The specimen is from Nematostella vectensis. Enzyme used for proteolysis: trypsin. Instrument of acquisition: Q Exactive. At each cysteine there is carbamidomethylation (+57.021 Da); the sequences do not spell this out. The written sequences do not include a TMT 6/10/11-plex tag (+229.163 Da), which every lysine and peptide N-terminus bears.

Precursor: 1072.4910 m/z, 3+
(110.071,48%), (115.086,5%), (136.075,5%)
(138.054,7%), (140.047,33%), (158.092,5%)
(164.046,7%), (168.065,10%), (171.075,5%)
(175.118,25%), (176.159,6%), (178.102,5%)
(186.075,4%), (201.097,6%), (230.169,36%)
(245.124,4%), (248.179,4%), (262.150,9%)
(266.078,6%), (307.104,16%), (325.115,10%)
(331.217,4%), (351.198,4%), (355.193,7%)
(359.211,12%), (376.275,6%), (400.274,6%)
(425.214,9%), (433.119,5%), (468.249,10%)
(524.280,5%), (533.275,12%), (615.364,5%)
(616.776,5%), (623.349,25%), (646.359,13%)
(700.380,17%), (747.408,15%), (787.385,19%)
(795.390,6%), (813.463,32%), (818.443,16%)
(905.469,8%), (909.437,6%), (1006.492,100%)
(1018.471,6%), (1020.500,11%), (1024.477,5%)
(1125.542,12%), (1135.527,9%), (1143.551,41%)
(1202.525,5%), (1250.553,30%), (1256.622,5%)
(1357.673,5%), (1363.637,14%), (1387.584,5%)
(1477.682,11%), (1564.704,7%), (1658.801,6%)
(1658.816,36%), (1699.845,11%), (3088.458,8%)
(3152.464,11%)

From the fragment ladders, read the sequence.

The precursor at m/z 1072.4910, charge 3+, has a neutral mass of 3214.451 Da.

The y ladder begins at 19.018 (water plus a proton) and is read from the C-terminus:
y1 175.118: +156.100 = R
y2 262.150: +87.032 = S
y3 425.214: +163.064 = Y
y4 524.280: +99.066 = V
y5 623.349: +99.069 = V
y7 795.390: +172.041 = a gap consistent with D + G
y8 909.437: +114.047 = N
y9 1006.492: +97.055 = P
y10 1143.551: +137.059 = H
y11 1256.622: +113.071 = L/I
y12 1357.673: +101.051 = T
Last y ion to whole peptide (MH+): 1857.79 = an unresolved gap

The b series goes from the N-terminus, and its starting value is a proton (1.007):
b1 359.211: +358.204 = E with the terminal +229.16
b3 533.275: +174.064 = maybe S + S
b4 646.359: +113.084 = L/I
b5 747.408: +101.049 = T
b6 818.443: +71.035 = A
b7 905.469: +87.026 = S
b8 1020.500: +115.031 = D
b9 1135.527: +115.027 = D
b10 1250.553: +115.026 = D
b11 1363.637: +113.084 = L/I
b12 1477.682: +114.045 = N
b13 1564.704: +87.022 = S

The complement of y 1357.673 lies 294.09 from b 1564.704: a gap consistent with F + M(+15.99), or M + Y, or M(+15.99) + M(+15.99)

Putting the steps together: E[174.064 Da]LTASDDDLNS[294.09 Da]TLHPN[172.041 Da]VVYSR. This is not a full sequence. L stands for leucine or isoleucine, which have the same mass.

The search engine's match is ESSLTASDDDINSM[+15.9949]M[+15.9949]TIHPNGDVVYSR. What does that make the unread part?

- SS: calculated 174.064, observed 174.064
- M[+15.9949]M[+15.9949]: calculated 294.071, observed 294.09
- GD: calculated 172.048, observed 172.041
The whole peptide comes to 3214.460 Da, against 3214.451 measured.

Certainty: 0.99
What each peak is: y1 +R 175.118 | y2 +S 262.150 | y3 +Y 425.214 | y4 +V 524.280 | y5 +V 623.349 | y7 +GD 795.390 | y8 +N 909.437 | y9 +P 1006.492 | y10 +H 1143.551 | y11 +I 1256.622 | y12 +T 1357.673 | b1 +E 359.211 | b3 +SS 533.275 | b4 +L 646.359 | b5 +T 747.408 | b6 +A 818.443 | b7 +S 905.469 | b8 +D 1020.500 | b9 +D 1135.527 | b10 +D 1250.553 | b11 +I 1363.637 | b12 +N 1477.682 | b13 +S 1564.704 | y1-NH3 158.092 | y2-NH3 245.124 | y10-H2O 1125.542 | b20-NH3^2 1202.525 | a1 331.217 | int. SDDD 433.119 | immonium H 110.071 | immonium Y 136.075 | tag ion 230.169